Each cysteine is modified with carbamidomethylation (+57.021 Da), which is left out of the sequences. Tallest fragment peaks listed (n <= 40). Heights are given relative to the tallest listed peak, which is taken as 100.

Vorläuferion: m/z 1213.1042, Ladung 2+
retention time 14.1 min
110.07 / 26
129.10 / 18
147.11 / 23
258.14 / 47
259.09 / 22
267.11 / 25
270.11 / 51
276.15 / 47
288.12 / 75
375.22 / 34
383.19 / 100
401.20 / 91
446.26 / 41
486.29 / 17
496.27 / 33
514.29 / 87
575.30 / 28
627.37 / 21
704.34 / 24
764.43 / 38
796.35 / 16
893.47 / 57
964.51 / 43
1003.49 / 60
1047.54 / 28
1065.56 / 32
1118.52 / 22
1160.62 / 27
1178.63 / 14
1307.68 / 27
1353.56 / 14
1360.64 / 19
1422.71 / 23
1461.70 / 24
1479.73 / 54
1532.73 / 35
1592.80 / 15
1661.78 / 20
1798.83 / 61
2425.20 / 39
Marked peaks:
- immonium H, 110.07
- y(1)-H2O, 129.10
- y(1), 147.11
- y(2)-H2O, 258.14
- internal-EE, 259.09
- internal-HE, 267.11
- b(3)-H2O, 270.11
- y(2), 276.15
- b(3), 288.12
- y(3), 375.22
- b(4)-H2O, 383.19
- b(4), 401.20
- y(4), 446.26
- a(5), 486.29
- b(5)-H2O, 496.27
- b(5), 514.29
- y(5), 575.30
- b(6), 627.37
- y(6), 704.34
- b(7), 764.43
- b(8), 893.47
- b(9), 964.51
- y(9), 1003.49
- b(10)-H2O, 1047.54
- b(10), 1065.56
- y(10), 1118.52
- b(11)-H2O, 1160.62
- b(11), 1178.63
- b(12), 1307.68
- y(12), 1360.64
- b(13), 1422.71
- y(13), 1461.70
- b(14), 1479.73
- y(14), 1532.73
- b(15), 1592.80
- y(15), 1661.78
- y(16), 1798.83
- precursor, 2425.20
First choice: DATLLIHEATLEDGLEEEAVEK 99%
Modifications: none
Calculated mass: 2424.1908 Da
Precursor mass error: +1.3 ppm
Cleavages seen: 19 of 21

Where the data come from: The peptides come from proteins digested with trypsin. Instrument for these spectra: Orbitrap Fusion Lumos.